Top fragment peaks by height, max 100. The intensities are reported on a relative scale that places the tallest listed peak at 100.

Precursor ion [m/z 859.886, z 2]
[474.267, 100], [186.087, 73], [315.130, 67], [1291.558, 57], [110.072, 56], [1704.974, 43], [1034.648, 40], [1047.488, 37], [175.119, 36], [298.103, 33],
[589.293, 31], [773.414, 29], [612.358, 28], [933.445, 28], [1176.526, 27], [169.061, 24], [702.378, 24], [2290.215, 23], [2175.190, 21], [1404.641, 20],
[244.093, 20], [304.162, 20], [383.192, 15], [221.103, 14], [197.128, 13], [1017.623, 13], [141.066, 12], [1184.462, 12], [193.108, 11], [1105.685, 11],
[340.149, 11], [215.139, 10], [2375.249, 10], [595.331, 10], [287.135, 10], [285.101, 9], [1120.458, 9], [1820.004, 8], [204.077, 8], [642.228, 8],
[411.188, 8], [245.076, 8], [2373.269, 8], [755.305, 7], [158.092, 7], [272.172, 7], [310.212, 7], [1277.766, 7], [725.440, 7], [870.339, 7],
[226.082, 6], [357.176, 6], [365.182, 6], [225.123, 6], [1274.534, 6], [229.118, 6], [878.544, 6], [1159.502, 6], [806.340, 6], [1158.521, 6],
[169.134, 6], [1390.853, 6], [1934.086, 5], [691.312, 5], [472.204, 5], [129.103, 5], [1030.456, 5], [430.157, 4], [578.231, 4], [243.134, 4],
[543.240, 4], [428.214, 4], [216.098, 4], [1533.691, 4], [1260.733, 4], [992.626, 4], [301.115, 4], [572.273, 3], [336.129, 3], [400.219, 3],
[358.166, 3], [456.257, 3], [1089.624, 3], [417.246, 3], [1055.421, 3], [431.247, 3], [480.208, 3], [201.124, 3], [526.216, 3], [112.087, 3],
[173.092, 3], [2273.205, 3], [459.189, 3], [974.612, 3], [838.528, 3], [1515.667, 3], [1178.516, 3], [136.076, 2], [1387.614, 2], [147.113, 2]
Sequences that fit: {"ANELDENC[+57.0215]ALDGIER": 0.99}
PTMs: carbamidomethylation on C8
Bonds covered: 13 of 14
Measured neutral mass: 1717.757 Da
Order not fixed by the main ion series: A1-N2
Assigned peaks: 112.087 is immonium R-NH3, 158.092 is a2, 169.061 is b2-NH3, 175.119 is y1, 186.087 is b2, 201.124 is int LD-CO, 215.139 is int EL-CO, 216.098 is int NE-CO, 225.123 is int EL-H2O, 226.082 is int NE-H2O, 229.118 is int LD, 243.134 is int EL, 244.093 is int NE, 245.076 is int DE, 287.135 is a3, 298.103 is b3-NH3, 304.162 is y2, 315.130 is b3, 357.176 is int NEL, 400.219 is y3-NH3, 411.188 is b4-NH3, 417.246 is y3, 428.214 is b4, 456.257 is y4-H2O, 472.204 is int NELD, 474.267 is y4, 526.216 is b5-NH3, 543.240 is b5, 572.273 is y5-NH3, 589.293 is y5, 702.378 is y6, 773.414 is y7, 933.445 is y8, 1030.456 is y9-NH3, 1047.488 is y9, 1158.521 is y10-H2O, 1159.502 is y10-NH3, 1176.526 is y10, 1274.534 is y11-NH3, 1291.558 is y11, 1387.614 is y12-NH3, 1404.641 is y12, 1515.667 is y13-H2O, 1533.691 is y13

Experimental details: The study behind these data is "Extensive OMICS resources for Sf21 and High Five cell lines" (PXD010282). Organisms in this study: Spodoptera frugiperda and Trichoplusia ni. Sample conditions: strain: Sf21; material: cells; extract: tryptic peptides, high pH reversed-phase prefractionated; method: MaxQuant Andromeda peak list, HCD FTMS. Peptides were generated by digestion with trypsin. Multiply charged fragments may be listed at their singly charged m/z, since the data were charge-deconvoluted.